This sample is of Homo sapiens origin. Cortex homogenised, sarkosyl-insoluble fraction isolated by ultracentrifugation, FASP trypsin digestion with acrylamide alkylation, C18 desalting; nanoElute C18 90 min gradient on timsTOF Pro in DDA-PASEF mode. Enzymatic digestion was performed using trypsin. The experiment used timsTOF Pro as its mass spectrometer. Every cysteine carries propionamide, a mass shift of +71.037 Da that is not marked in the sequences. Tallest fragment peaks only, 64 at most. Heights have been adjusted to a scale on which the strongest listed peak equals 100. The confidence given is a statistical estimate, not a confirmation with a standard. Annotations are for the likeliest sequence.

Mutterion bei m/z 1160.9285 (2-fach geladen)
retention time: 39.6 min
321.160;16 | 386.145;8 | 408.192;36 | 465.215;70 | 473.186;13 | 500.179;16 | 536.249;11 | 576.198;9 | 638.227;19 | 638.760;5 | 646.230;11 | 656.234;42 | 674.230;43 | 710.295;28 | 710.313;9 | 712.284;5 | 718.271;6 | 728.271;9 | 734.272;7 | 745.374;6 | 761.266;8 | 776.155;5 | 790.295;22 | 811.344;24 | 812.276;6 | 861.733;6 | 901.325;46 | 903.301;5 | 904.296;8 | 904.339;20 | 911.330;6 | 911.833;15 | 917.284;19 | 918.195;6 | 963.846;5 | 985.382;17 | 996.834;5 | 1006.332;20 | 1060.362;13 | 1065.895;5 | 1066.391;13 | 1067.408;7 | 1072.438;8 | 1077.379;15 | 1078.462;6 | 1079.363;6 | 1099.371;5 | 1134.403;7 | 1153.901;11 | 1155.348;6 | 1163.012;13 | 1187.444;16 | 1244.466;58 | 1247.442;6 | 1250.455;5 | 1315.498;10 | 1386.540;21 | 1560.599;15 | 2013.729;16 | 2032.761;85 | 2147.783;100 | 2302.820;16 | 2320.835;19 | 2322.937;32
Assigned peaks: 321.160 = y2 +CK; 408.192 = y3 +S; 465.215 = y4 +G; 536.249 = y5 +A; 710.295 = y6 +C; 811.344 = y7 +T; 985.382 = y8 +C; 1072.438 = y9 +S; 1187.444 = y10 +D; 1244.466 = y11 +G; 1315.498 = y12 +A; 1386.540 = y13 +A; 1560.599 = y14 +C; 911.330 = y16++ +CS; 2032.761 = y18 +PN; 2147.783 = y19 +D; 386.145 = b3 +(+42.01)-MDP; 500.179 = b4 +N; 674.230 = b5 +C; 761.266 = b6 +S; 1006.332 = b8 +CA; 1077.379 = b9 +A; 1134.403 = b10 +G; 1065.895 = y19-NH3++; 917.284 = b7-H2O; 1060.362 = b9-NH3; 646.230 = a5; 2320.835 = prec
Suggested sequence: (+42.01)-MDPNCSCAAGDSCTCAGSCK
Certainty: very strong, 99%
Elemental formula: C86H141N27O36S6; Theoretical neutral mass: 2319.8357 Da; Error: +2.9 ppm; Matched intensity: 62%; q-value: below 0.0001; Order taken from the database: C19-K20